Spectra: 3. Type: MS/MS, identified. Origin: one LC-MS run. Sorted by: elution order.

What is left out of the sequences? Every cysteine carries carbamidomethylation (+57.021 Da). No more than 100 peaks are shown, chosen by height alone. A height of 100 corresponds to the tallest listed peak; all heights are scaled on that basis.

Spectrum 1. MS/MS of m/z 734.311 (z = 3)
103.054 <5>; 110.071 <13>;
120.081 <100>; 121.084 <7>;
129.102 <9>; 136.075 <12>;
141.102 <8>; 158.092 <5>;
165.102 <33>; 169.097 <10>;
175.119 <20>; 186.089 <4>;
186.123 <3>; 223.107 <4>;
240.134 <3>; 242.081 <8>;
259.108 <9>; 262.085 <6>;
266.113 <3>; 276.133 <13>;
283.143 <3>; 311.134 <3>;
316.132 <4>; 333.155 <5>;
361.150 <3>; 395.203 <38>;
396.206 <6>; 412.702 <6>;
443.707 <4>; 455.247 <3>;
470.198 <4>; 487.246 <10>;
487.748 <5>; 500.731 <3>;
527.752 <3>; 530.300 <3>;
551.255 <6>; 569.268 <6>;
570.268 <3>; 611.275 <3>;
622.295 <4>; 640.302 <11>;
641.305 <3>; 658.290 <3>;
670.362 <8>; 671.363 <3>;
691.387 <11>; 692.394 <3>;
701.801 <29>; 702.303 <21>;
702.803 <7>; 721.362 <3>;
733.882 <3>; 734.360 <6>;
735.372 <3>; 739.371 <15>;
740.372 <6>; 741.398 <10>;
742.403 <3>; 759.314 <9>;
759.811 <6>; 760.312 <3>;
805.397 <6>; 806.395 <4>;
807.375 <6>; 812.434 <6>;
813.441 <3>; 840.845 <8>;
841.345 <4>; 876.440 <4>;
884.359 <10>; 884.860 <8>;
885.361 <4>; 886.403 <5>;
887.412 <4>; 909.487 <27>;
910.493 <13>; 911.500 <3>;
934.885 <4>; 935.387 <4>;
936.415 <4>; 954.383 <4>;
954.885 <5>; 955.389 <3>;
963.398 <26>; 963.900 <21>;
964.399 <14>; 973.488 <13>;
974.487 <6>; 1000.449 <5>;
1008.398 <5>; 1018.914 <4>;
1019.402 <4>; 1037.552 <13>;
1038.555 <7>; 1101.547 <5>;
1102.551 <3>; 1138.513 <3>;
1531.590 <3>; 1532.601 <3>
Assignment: FQGTSYDSCTTEGRTDGYR (0.99)
Cleavages seen: 12 of 18; Protein: 72 kDa type IV collagenase (MMP2, P08253); Location: 297-315; Observed mass: 2199.911 Da
Peak assignments:
120.081  immonium F
395.203  y(3)
701.801  y(12) 2+
963.398  y(17) 2+
963.900  y(17) 2+ isotope
702.303  y(12) 2+ isotope
175.119  y(1)
964.399  y(17) 2+ 2nd isotope
276.133  b(2)
136.075  immonium Y
884.359  y(15) 2+
259.108  b(2)-NH3
759.314  y(13) 2+
840.845  y(14) 2+
884.860  y(15) 2+ isotope
121.084  immonium F isotope
702.803  y(12) 2+ 2nd isotope
396.206  y(3) isotope
412.702  y(7) 2+
807.375  y(7)-NH3
759.811  y(13) 2+ isotope
262.085  int. CT
569.268  y(10)-H2O 2+
954.885  y(17)-H2O 2+ isotope
333.155  b(3)
158.092  y(1)-NH3
841.345  y(14) 2+ isotope
954.383  y(17)-H2O 2+
885.361  y(15) 2+ 2nd isotope
934.885  y(16) 2+
936.415  y(8)-NH3
316.132  b(3)-NH3
935.387  y(16) 2+ isotope
1018.914  y(18)-NH3 2+
1138.513  y(10)-NH3
658.290  y(11) 2+
955.389  y(17)-H2O 2+ 2nd isotope
611.275  y(5)
760.312  y(13) 2+ 2nd isotope
527.752  y(9) 2+

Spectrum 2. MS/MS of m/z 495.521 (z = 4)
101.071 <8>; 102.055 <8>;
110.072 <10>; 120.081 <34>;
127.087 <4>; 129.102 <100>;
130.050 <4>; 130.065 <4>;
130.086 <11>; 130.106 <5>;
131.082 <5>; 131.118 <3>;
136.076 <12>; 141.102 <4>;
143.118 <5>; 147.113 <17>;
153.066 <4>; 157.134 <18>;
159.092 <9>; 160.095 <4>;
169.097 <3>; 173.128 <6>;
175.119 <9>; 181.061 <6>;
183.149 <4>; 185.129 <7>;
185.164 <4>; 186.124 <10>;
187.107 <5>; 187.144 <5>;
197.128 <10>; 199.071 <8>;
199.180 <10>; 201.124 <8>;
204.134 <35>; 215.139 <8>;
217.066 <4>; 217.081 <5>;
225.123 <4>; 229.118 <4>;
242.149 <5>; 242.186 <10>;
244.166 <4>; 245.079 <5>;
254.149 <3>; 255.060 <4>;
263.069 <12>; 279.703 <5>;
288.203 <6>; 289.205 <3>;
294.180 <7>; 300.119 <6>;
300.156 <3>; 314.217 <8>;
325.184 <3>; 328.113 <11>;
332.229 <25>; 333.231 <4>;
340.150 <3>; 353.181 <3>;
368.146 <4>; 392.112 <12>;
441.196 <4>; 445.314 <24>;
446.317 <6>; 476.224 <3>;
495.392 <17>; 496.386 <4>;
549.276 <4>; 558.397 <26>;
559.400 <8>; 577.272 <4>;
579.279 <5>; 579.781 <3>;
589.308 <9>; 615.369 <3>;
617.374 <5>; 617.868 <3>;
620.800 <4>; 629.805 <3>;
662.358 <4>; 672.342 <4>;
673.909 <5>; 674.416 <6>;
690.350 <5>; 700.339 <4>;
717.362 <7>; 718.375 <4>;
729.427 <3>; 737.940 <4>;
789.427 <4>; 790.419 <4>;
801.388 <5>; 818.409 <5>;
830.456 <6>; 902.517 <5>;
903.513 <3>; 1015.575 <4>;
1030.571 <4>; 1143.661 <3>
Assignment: M[+15.9949]DELQLFRGDTVLLKGK (0.99)
Cleavages seen: 10 of 16; Protein: Transitional endoplasmic reticulum ATPase (VCP, P55072); Location: 46-62; Observed mass: 1978.055 Da
Peak assignments:
129.102  y(1)-H2O
204.134  y(2)
120.081  immonium F
558.397  y(5)
332.229  y(3)
445.314  y(4)
147.113  y(1)
392.112  b(3)
263.069  b(2)
130.086  y(1)-NH3
328.113  b(3)-CH4SO
186.124  y(2)-H2O
199.071  b(2)-CH4SO
101.071  immonium Q
102.055  immonium E
559.400  y(5) isotope
314.217  y(3)-H2O
446.317  y(4) isotope
674.416  y(12) 2+ isotope
187.107  y(2)-NH3
673.909  y(12) 2+
279.703  y(5) 2+
617.374  y(11) 2+
441.196  b(4)-CH4SO
737.940  y(13) 2+
333.231  y(3) isotope
476.224  int. FRGD
729.427  y(13)-NH3 2+

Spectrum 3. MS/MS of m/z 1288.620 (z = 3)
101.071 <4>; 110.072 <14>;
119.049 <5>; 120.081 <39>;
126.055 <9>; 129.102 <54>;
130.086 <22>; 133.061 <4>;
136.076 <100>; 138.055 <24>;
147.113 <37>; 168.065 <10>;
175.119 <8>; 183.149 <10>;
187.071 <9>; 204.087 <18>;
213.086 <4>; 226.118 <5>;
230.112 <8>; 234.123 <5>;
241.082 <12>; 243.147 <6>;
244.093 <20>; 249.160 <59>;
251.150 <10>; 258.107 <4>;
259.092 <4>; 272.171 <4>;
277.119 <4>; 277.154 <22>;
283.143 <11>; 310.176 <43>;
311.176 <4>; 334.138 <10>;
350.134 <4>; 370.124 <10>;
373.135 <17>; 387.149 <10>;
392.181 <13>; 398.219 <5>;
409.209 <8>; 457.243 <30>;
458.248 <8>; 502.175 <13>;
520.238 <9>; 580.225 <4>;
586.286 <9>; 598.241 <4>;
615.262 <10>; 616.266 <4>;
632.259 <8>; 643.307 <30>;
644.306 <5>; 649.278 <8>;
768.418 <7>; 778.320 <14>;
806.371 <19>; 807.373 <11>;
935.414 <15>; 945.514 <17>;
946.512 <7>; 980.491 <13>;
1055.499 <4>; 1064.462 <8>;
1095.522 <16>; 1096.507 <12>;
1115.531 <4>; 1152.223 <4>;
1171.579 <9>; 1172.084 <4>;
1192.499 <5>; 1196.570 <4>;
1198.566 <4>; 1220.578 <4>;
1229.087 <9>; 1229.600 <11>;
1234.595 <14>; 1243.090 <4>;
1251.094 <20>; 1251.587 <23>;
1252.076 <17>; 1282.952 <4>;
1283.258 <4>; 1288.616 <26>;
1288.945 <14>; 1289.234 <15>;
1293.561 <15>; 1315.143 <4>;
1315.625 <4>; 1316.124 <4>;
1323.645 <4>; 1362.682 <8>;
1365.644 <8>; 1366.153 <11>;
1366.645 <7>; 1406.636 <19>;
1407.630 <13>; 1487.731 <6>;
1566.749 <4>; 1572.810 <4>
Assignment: YIDQEELNKTKPIWTRNPDDITQEEYGEFYK at M+1 (0.90)
Cleavages seen: 21 of 30; Protein: Heat shock protein HSP 90-beta (HSP90AB1, P08238); Location: 276-306; Observed mass: 3862.838 Da (M+1 peak)
Peak assignments:
136.076  immonium Y
249.160  a(2)
129.102  y(1)-H2O
310.176  y(2)
120.081  immonium F
147.113  y(1)
643.307  y(5)
457.243  y(3)
1251.587  y(20) 2+ isotope
277.154  b(2)
130.086  y(1)-NH3
244.093  int. DQ
1251.094  y(20) 2+
1406.636  y(11)
806.371  y(6)
373.135  int. DQE
935.414  y(7)
1293.561  y(10)
778.320  b(6)
1234.595  b(10)
502.175  int. DQEE
1407.630  y(11) isotope
392.181  b(3)
241.082  int. EE-H2O
1366.153  y(22) 2+ isotope
807.373  y(6) isotope
334.138  int. GEF
387.149  int. QEE
1171.579  b(19) 2+
1229.087  b(20) 2+
520.238  b(4)
586.286  y(4)
187.071  int. GE
230.112  int. TQ
1064.462  y(8)
649.278  b(5)
458.248  y(3) isotope
632.259  b(5)-NH3
1362.682  b(11)
1365.644  y(22) 2+
768.418  int. PIWTRN
1366.645  y(22) 2+ 2nd isotope
243.147  int. NK
644.306  y(5) isotope
1192.499  y(9)
350.134  int. EYG
213.086  int. PD
259.092  int. EE
101.071  immonium Q
1220.578  b(20)-NH3 2+
258.107  int. QE
1315.143  y(21) 2+
277.119  int. EF
1115.531  b(9)-H2O
1172.084  b(19) 2+ isotope
311.176  y(2) isotope
1572.810  b(13)

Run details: The sample under study is from Homo sapiens. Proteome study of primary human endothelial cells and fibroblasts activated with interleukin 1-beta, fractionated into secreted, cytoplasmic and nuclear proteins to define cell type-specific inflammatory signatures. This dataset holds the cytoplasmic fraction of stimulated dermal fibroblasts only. Sample details: material: primary fibroblasts; treatment: interleukin 1-beta; extract: cytoplasmic fraction; method: Q Exactive, data-dependent, label-free. enzyme=trypsin. Acquired with HCD fragmentation.